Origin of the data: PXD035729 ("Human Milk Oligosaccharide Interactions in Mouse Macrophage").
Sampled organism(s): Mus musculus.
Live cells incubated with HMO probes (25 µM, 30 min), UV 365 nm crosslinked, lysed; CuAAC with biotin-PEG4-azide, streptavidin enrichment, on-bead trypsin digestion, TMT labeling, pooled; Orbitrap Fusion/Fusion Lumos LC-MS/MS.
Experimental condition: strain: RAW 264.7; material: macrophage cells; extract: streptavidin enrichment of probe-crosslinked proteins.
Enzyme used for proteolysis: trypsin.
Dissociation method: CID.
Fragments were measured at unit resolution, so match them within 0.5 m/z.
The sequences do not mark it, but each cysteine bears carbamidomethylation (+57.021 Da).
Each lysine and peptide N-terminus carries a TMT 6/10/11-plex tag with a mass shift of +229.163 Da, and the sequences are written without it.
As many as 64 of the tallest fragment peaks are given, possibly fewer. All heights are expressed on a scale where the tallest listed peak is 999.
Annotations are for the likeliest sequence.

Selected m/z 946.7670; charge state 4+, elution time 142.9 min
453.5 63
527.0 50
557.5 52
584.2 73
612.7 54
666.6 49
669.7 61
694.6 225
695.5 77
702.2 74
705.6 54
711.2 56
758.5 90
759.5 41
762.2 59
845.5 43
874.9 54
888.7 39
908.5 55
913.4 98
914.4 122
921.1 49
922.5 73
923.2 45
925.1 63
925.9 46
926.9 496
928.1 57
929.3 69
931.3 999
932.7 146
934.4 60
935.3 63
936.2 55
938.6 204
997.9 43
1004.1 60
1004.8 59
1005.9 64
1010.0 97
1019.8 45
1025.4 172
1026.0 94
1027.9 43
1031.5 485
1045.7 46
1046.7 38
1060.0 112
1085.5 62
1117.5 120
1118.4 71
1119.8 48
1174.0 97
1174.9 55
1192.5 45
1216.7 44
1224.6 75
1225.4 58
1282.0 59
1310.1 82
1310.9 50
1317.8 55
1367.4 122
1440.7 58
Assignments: no assignments
Match: none found
Measured neutral mass: 3783.039 Da